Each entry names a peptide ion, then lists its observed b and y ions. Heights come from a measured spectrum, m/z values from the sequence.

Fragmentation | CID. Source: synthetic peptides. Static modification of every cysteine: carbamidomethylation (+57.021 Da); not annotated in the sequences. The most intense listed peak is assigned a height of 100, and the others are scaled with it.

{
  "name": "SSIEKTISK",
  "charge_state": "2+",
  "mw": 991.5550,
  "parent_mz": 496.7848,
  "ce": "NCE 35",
  "productMz": [147.113,175.071,234.145,288.155,347.229,353.211,409.753,417.198,423.732,448.277,453.269,545.293,576.372,646.341,705.414,759.425,818.498,846.457],
  "intensity": [9,7,22,4,9,4,100,13,4,29,49,4,42,7,69,13,24,16],
  "assignment": ["y1","b2","y2","b3","y3","y6^2","y7^2","b4","b8^2","y4","y8^2","b5","y5","b6","y6","b7","y7","b8"]
}

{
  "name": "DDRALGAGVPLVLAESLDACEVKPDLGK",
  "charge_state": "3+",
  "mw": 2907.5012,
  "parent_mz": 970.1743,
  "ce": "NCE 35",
  "productMz": [314.656,317.218,378.685,387.162,428.220,432.245,443.256,458.199,476.746,529.298,533.288,558.790,571.283,582.822,616.303,628.305,639.364,657.393,672.845,674.883,699.342,716.361,739.404,756.461,780.882,782.920,816.401,839.462,855.432,872.943,885.504,922.477,932.494,952.485,979.019,1012.510,1027.546,1045.535,1065.569,1077.080,1105.590,1116.572,1126.565,1164.637,1169.620,1190.612,1226.162,1231.599,1239.139,1261.680,1277.721,1296.652,1344.683,1348.758,1353.194,1381.705,1397.244,1431.715,1477.801,1560.757,1564.833,1631.795,1677.917,1744.879,1792.944,1863.981],
  "intensity": [2,13,3,5,2,4,4,5,5,55,5,13,10,13,3,8,16,28,7,6,11,11,7,27,14,7,17,7,100,19,25,15,86,51,3,7,27,26,19,17,7,22,14,39,17,11,14,40,11,7,21,52,14,15,14,4,8,13,14,5,4,7,4,2,8,2],
  "assignment": ["b6^2","y3","b8^2","b3","b9^2","y4","y8^2","b4","b10^2","y5","b11^2","y10^2","b5","b12^2","y11^2","b6","b13^2","y6","y12^2","b14^2","b7","y13^2","b15^2","y7","y14^2","b16^2","y15^2","b17^2","b9","y16^2","y8","y17^2","b19^2","b10","y18^2","b20^2","y19^2","y9","b11","y20^2","y21^2","y10","b22^2","b12","y23^2","b23^2","y24^2","y11","b24^2","y25^2","b13","b25^2","y12","b14","b26^2","b27^2","y27^2","y13","b15","y14","b16","y15","b17","y16","b18","b19"]
}

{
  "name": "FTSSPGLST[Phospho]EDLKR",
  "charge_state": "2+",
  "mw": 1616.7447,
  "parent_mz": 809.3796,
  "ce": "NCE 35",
  "productMz": [249.123,303.214,336.155,416.298,423.187,464.710,520.240,521.252,531.325,549.763,577.262,598.290,641.806,660.367,685.322,690.346,722.324,735.845,777.378,841.382,928.414,1041.498,1087.434,1098.519,1195.572,1202.461,1282.604,1369.636,1443.640],
  "intensity": [6,4,3,20,5,32,5,4,20,92,2,100,36,28,49,7,2,12,6,8,19,7,2,30,49,6,3,4,3],
  "assignment": ["b2","y2","b3","y3","b4","y7^2","b5","y8^2","y4","y9^2","b6","y10^2","y11^2","y5","y12^2","b7","b13^2","y13^2","b8","y6","y7","y8","b10","y9","y10","b11","y11","y12","b13"]
}

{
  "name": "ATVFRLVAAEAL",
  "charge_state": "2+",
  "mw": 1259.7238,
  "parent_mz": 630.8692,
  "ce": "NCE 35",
  "productMz": [203.139,272.160,332.182,394.245,403.219,419.229,421.758,429.763,465.282,474.256,495.293,529.803,544.827,565.322,573.324,575.330,595.351,686.408,688.414,787.482,842.509,858.520,929.557,989.578,1058.599,1088.646,1129.636],
  "intensity": [26,18,40,1,45,4,2,8,11,58,8,85,9,99,19,16,27,7,12,100,6,75,100,9,65,2,7],
  "assignment": ["y2","b3","y3","b7^2","y4","b4","y8^2","b8^2","b9^2","y5","y9^2","b10^2","y10^2","b11^2","y6","b5","y11^2","y7","b6","b7","y8","b8","b9","y9","b10","y10","b11"]
}